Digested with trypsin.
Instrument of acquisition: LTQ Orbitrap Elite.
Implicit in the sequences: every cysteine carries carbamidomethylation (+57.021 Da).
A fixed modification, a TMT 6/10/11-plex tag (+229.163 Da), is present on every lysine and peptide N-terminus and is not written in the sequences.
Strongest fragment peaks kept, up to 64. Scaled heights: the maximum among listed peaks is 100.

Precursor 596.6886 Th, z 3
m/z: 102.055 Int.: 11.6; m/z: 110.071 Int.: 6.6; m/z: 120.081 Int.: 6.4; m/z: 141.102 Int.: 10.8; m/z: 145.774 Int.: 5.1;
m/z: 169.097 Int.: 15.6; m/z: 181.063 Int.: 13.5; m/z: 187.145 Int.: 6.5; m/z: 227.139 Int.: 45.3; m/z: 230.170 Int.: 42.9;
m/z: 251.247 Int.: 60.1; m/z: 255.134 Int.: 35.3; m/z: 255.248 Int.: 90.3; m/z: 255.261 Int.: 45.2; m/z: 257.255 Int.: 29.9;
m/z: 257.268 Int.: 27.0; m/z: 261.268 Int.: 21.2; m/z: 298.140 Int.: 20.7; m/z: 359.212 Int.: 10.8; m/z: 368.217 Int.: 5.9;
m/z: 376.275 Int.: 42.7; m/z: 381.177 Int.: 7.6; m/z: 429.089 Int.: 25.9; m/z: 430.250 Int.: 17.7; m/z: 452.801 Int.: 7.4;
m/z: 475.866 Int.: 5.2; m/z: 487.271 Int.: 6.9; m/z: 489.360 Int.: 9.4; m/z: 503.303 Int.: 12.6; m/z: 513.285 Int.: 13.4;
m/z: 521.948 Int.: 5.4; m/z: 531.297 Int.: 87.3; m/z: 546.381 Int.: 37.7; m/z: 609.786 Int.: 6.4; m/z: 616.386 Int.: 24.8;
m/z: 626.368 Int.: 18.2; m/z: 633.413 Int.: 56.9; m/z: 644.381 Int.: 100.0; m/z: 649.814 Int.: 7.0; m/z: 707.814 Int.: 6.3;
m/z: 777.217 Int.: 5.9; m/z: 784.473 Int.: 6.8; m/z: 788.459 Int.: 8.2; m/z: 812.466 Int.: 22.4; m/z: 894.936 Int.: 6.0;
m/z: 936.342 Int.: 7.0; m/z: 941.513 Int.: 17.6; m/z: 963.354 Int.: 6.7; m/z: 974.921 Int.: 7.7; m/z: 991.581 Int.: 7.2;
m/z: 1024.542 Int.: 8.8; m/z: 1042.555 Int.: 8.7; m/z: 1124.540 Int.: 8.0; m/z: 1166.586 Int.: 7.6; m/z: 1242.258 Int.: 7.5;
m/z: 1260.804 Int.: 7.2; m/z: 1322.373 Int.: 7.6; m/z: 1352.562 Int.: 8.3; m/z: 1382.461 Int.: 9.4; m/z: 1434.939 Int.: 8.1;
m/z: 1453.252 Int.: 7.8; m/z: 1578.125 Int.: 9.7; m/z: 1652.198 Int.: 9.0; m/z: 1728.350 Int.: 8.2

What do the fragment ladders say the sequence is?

Neutral mass 1787.044 Da (precursor m/z 596.6886, 3+).

With water plus a proton (19.018) as the starting point, the y ladder from the C-terminus reads:
y1 376.275: +357.257 = K(+229.16)
y2 489.360: +113.085 = L/I
y3 546.381: +57.021 = G
y4 633.413: +87.032 = S
Interval from the last y ion to the full peptide (MH+): 1154.64 = an unread stretch

Here is the b series, read from the N-terminus and starting from a proton (1.007):
b1 359.212: +358.205 = E with the terminal +229.16
b2 430.250: +71.038 = A
b3 531.297: +101.047 = T
b4 644.381: +113.084 = L/I
b6 812.466: +168.085 = tentatively A + P, order unknown
b7 941.513: +129.047 = E
b8 1042.555: +101.042 = T

Between the cleavages of b 1042.555 and y 633.413, by the precursor mass: 113.09 = L/I

Together the steps give EATL[gap 168.085]ETLSGLK, with each open stretch written as its mass. I and L are not distinguished.

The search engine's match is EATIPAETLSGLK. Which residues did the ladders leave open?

PA weighs 168.090, for the gap of 168.085.
Calculated mass 1787.045 Da; observed 1787.044 Da.

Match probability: 99%
Assignments:
102.055 → E immonium
141.102 → int(PA-CO)
169.097 → int(PA)
230.170 → intact tag
298.140 → int(PAE)
359.212 → b1
376.275 → y1
430.250 → b2
489.360 → y2
503.303 → a3
513.285 → b3-H2O
531.297 → b3
546.381 → y3
616.386 → y4-NH3
626.368 → b4-H2O
633.413 → y4
644.381 → b4
784.473 → a6
812.466 → b6
941.513 → b7
1024.542 → b8-H2O
1042.555 → b8